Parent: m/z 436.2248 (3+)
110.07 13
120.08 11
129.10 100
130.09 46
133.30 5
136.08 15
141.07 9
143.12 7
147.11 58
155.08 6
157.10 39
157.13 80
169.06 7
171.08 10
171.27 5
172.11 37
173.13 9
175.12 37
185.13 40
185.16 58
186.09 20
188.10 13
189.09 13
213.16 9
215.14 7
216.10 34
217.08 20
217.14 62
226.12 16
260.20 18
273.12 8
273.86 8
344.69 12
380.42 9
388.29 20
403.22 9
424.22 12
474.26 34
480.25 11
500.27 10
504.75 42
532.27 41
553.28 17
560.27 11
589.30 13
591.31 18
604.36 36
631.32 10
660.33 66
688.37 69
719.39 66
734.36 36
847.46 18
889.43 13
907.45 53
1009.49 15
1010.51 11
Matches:
* IANTGMDTDKIK (99%)
Modified residues: none
Theoretical neutral mass: 1305.6599 Da
Error: -5.6 ppm
Intensity explained: 39%
Bonds covered: 8 of 11
Source protein: T-complex protein 1 subunit beta (CCT2, P78371)
Location: 239-250
Species: Homo sapiens
Neutral mass: 1305.653 Da
Explained peaks:
110.07 13 unassigned
120.08 11 unassigned
129.10 100 y1-H2O
130.09 46 y1-NH3
133.30 5 unassigned
136.08 15 unassigned
141.07 9 unassigned
143.12 7 unassigned
147.11 58 y1
155.08 6 unassigned
157.10 39 unassigned
157.13 80 a2
169.06 7 unassigned
171.08 10 unassigned
171.27 5 unassigned
172.11 37 unassigned
173.13 9 unassigned
175.12 37 unassigned
185.13 40 b2
185.16 58 unassigned
186.09 20 unassigned
188.10 13 unassigned
189.09 13 unassigned
213.16 9 unassigned
215.14 7 unassigned
216.10 34 unassigned
217.08 20 unassigned
217.14 62 unassigned
226.12 16 unassigned
260.20 18 y2
273.12 8 int. NTG
273.86 8 unassigned
344.69 12 unassigned
380.42 9 unassigned
388.29 20 y3
403.22 9 unassigned
424.22 12 unassigned
474.26 34 unassigned
480.25 11 unassigned
500.27 10 unassigned
504.75 42 y9++
532.27 41 unassigned
553.28 17 unassigned
560.27 11 unassigned
589.30 13 unassigned
591.31 18 unassigned
604.36 36 y5
631.32 10 unassigned
660.33 66 unassigned
688.37 69 unassigned
719.39 66 y6
734.36 36 unassigned
847.46 18 unassigned
889.43 13 unassigned
907.45 53 y8
1009.49 15 unassigned
1010.51 11 unassigned

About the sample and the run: Sample source (organism): Homo sapiens. Fragment ions were generated by HCD.